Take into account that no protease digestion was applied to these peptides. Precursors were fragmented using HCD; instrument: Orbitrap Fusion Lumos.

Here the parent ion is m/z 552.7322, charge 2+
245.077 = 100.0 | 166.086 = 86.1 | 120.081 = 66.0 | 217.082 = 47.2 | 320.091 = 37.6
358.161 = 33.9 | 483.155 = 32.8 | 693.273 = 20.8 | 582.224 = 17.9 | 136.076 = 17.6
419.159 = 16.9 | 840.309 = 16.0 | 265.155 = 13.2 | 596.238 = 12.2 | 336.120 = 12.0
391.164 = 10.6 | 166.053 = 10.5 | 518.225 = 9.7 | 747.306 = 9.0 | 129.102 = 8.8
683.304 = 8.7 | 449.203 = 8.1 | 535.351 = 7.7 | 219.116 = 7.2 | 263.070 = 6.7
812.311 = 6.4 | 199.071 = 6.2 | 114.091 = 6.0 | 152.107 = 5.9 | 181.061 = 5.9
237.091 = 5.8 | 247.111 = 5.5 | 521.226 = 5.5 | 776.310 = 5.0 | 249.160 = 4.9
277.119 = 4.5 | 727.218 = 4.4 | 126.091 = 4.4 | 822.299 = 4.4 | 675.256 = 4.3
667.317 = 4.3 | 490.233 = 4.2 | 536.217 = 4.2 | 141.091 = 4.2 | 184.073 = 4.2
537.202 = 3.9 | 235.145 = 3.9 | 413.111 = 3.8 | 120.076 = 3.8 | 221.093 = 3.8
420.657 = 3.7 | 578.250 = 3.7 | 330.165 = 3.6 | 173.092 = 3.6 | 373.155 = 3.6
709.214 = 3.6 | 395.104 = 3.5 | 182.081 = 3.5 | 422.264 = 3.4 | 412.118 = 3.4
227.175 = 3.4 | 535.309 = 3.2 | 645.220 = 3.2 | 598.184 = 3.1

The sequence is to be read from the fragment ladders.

For the precursor at m/z 552.7322 in charge state 2+, the neutral mass is 1103.450 Da.

y ladder from the C-terminus, baseline water + proton = 19.018:
y1 166.086: +147.068 = F
y2 265.155: +99.069 = V
y(n) 747.306: +482.151 = an unread stretch
Step from the last y ion to MH+: 357.15 = an unread stretch

In the b series, reading runs from the N-terminus and begins at a proton (1.007):
b2 245.077: +244.070 = a gap, perhaps D + E, or M(+15.99) + P
b3 358.161: +113.084 = L/I
b4 521.226: +163.065 = Y
b5 578.250: +57.024 = G
b6 693.273: +115.023 = D
b7 840.309: +147.036 = M(+15.99)
From the final b ion to the whole peptide (MH+ minus water): 246.14 = a gap, perhaps F + V

These singly charged ions give only part of the sequence: [244.070 Da]LYGDM(+15.99)VF. Read L as L or I.

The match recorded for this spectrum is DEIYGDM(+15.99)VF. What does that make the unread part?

- DE: calculated 244.070, observed 244.070
The whole peptide comes to 1103.448 Da, against 1103.450 measured.

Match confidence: firm
Identified fragments: y1 +F 166.086 | y2 +V 265.155 | y6 747.306 | b2 +DE 245.077 | b3 +I 358.161 | b4 +Y 521.226 | b5 +G 578.250 | b6 +D 693.273 | b7 +M(+15.99) 840.309 | y6-CH4SO 683.304 | b6-H2O 675.256 | b7-CH4SO 776.310 | b7-H2O 822.299 | a2 217.082 | a3 330.165 | a7 812.311 | internal M(+15.99)V-CO 219.116 | internal YG 221.093 | internal M(+15.99)V 247.111 | internal DM(+15.99) 263.070 | internal GDM(+15.99) 320.091 | internal YGD 336.120 | internal GDM(+15.99)V 419.159 | internal IYGD 449.203 | internal YGDM(+15.99) 483.155 | imm(F) 120.081 | imm(Y) 136.076